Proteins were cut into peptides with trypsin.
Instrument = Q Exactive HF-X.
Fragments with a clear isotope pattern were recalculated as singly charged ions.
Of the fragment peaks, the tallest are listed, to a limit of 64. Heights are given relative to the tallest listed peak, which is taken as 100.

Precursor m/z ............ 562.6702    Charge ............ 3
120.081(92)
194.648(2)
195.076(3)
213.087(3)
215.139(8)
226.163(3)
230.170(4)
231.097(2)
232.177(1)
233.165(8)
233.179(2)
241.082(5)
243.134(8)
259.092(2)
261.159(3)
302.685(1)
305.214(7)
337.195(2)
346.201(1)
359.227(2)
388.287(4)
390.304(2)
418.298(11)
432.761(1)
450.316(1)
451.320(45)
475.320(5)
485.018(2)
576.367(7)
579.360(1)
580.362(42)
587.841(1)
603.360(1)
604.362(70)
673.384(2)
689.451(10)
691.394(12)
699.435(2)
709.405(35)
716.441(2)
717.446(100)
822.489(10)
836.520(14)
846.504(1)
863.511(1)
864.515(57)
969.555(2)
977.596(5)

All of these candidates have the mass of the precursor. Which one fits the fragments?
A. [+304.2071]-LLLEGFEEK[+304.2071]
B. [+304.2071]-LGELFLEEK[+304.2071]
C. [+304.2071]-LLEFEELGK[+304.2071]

B

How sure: confident
Interpreted peaks:
- 451.320: y1
- 226.163: y1²⁺
- 580.362: y2
- 709.405: y3
- 822.489: y4
- 969.555: y5
- 418.298: b1
- 475.320: b2
- 604.362: b3
- 717.446: b4
- 864.515: b5
- 977.596: b6
- 691.394: y3-H2O
- 346.201: y3-H2O²⁺
- 699.435: b4-H2O
- 846.504: b5-H2O
- 390.304: a1
- 576.367: a3
- 689.451: a4
- 836.520: a5
- 215.139: int. EL-CO
- 231.097: int. EE-CO
- 233.165: int. LF-CO
- 241.082: int. EE-H2O
- 243.134: int. EL
- 259.092: int. EE
- 261.159: int. LF
- 120.081: Imm-F
- 305.214: cleaved tag